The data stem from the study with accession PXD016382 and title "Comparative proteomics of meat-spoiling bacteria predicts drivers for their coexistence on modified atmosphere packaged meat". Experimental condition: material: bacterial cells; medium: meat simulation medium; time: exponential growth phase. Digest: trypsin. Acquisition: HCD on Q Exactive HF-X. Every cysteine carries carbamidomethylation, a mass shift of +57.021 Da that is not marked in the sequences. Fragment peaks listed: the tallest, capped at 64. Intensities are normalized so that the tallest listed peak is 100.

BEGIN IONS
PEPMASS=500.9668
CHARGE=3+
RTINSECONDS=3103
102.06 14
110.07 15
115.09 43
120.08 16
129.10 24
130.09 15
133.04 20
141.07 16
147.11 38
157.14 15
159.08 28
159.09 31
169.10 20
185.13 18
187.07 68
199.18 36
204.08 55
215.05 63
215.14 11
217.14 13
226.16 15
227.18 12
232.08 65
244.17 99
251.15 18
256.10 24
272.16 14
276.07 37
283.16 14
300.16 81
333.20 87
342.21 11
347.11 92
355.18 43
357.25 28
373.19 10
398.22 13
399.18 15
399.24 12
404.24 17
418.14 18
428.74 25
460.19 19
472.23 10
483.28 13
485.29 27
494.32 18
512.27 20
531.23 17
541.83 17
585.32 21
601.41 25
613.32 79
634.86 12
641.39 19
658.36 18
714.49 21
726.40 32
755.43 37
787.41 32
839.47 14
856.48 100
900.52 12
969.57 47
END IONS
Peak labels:
| m/z | ion |
|---|---|
| 147.11 | y1+ |
| 714.49 | y6+ |
| 399.24 | b3+ |
| 658.36 | b6+ |
| 787.41 | b7+ |
| 129.10 | y1-H2O+ |
| 130.09 | y1-NH3+ |
| 102.06 | Imm-E |
Leading candidate: RIETTGELVELIK (confidence 90%)
PTMs: none
Monoisotopic mass: 1499.8559 Da
Explained intensity: 9%
Bonds covered: 4 of 12
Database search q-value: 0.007
Source protein: Ribosomal RNA small subunit methyltransferase H (rsmH, A0A1D2KU25)
Protein positions: 175-187
Organism: Brochothrix thermosphacta
Neutral mass: 1499.879 Da
Order not fixed by the main ion series: R1-E3, T4-G6, L8-I12
Further peaks fit a co-eluting peptide: ACDALITNFHLPK/3 at m/z 500.60, with b2+ 232.08, y2+ 244.17, b3+ 347.11, y3+ 357.25, b4+ 418.14, y4+ 494.32, b5+ 531.23, y5+ 641.39, y6+ 755.43, y7+ 856.48, y8+ 969.57